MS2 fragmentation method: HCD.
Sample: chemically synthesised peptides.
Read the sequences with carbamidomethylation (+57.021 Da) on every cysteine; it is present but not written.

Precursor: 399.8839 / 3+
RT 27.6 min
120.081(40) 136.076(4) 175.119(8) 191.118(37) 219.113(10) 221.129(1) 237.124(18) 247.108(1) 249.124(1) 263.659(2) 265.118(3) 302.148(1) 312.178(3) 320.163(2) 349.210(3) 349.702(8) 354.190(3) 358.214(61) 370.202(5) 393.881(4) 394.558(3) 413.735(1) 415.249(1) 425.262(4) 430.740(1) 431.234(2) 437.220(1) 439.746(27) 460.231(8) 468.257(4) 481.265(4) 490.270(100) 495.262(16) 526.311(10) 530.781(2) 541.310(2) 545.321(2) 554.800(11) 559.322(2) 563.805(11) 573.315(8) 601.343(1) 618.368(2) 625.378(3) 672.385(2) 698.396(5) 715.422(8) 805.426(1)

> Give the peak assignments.
175.119 = y1 | 618.368 = y5 | 715.422 = y6 | 358.214 = y6(2+) | 439.746 = y7(2+) | 490.270 = y8(2+) | 563.805 = y9(2+) | 219.113 = b2 | 320.163 = b3 | 601.343 = y5-NH3 | 698.396 = y6-NH3 | 349.210 = y6-H2O(2+) | 349.702 = y6-NH3(2+) | 430.740 = y7-H2O(2+) | 431.234 = y7-NH3(2+) | 481.265 = y8-H2O(2+) | 554.800 = y9-H2O(2+) | 302.148 = b3-H2O | 191.118 = a2 | 393.881 = precursor-H2O(3+) | 221.129 = FT-CO internal | 237.124 = TY-CO internal | 247.108 = TY-H2O internal | 249.124 = FT internal | 265.118 = TY internal | 541.310 = PSSLR internal | 120.081 = immonium F | 136.076 = immonium Y

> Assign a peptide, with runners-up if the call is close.
AFTYPSSLRR - almost certain, 99%

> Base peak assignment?
For m/z 490.270, the assignment is y8(2+): the last 8 residues (TYPSSLRR), charge 2+.

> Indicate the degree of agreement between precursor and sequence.
Theoretical m/z 399.8840; mass error -0.3 ppm.

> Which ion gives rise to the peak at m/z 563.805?
The ion at m/z 563.805 is y9(2+), corresponding to the last 9 residues (FTYPSSLRR), charge 2+.